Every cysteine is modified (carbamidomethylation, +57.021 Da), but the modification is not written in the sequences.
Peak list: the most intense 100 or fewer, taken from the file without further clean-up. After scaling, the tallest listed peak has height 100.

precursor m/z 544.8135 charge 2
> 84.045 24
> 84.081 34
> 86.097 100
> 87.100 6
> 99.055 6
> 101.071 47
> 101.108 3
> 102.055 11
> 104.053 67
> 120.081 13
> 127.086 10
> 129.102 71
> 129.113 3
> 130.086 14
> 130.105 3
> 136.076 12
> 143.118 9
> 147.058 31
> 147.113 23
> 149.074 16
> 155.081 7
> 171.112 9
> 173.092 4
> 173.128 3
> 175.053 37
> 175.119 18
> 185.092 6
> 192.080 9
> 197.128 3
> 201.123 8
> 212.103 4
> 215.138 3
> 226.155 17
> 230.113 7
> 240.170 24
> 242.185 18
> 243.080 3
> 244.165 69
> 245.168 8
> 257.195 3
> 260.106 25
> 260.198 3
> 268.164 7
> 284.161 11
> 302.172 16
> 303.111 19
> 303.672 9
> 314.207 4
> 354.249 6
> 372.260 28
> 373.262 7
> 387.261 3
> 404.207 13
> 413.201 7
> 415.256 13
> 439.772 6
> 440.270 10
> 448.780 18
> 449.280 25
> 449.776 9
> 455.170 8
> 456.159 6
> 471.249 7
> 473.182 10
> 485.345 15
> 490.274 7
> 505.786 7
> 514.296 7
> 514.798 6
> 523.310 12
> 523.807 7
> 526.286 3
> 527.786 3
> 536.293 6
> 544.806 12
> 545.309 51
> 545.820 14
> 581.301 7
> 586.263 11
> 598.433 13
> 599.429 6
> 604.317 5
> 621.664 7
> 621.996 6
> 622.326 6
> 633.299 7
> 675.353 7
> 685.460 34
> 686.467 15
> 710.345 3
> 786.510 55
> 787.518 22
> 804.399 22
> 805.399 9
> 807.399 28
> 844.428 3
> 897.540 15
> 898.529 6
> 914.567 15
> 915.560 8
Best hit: [Carbamyl]-MQTSLLKPK, probability 90%
Formula: C47H85N13O14S
Monoisotopic mass: 1087.6060 Da
Explained intensity: 63%
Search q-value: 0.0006
Residues the ladder does not order: none
Assigned peaks:
147.113 → y1
244.165 → y2
372.260 → y3
485.345 → y4
598.433 → y5
685.460 → y6
786.510 → y7
914.567 → y8
175.053 → b1
303.111 → b2
129.102 → y1-H2O
130.086 → y1-NH3
226.155 → y2-H2O
354.249 → y3-H2O
897.540 → y8-NH3
448.780 → y8-H2O^2+
473.182 → b4-H2O
586.263 → b5-H2O
147.058 → a1
536.293 → precursor-NH3^2+
544.806 → precursor^2+
173.128 → internal SL-CO
201.123 → internal SL
212.103 → internal QT-H2O
230.113 → internal QT
242.185 → internal LK
284.161 → internal TSL-H2O
302.172 → internal TSL
314.207 → internal SLL
415.256 → internal TSLL
84.045 → Imm-Q-NH3
84.081 → Imm-K-NH3
86.097 → Imm-L/I
101.071 → Imm-Q
101.108 → Imm-K
104.053 → Imm-M
87.100 → Imm-L/I isotope
130.105 → y1-H2O isotope
245.168 → y2 isotope
373.262 → y3 isotope
686.467 → y6 isotope
787.518 → y7 isotope

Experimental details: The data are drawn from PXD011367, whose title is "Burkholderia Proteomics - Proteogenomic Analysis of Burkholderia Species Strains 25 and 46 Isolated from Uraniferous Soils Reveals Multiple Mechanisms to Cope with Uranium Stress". The analysed material came from Burkholderia sp. H5.7(2011). Sample details: strain: SRS-46; genome: SAMN08567954; material: cells; treatment: uranyl nitrate; dose: 1000 µM uranium; time: 1 day; medium: 4 M medium with 0.04% yeast extract. The proteins underwent trypsin digestion. Measurements were performed with Q Exactive as the instrument.